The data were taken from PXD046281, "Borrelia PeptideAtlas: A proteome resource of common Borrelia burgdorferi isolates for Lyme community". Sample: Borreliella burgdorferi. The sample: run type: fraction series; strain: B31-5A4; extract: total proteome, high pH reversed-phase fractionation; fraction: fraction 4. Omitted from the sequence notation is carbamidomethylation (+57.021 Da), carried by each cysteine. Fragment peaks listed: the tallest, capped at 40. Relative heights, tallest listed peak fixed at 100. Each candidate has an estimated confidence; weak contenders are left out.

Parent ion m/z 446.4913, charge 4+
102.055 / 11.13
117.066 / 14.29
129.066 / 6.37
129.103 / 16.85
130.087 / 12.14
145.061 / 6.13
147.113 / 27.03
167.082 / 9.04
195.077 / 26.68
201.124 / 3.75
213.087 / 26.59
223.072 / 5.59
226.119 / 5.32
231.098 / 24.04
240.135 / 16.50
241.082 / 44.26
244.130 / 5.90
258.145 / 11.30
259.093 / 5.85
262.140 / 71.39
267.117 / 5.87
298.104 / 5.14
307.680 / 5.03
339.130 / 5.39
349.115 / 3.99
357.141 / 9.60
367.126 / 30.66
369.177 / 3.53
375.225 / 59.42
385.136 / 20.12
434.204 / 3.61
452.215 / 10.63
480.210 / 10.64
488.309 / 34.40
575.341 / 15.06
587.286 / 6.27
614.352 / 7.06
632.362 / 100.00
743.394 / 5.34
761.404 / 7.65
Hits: unknown
Observed mass: 1781.936 Da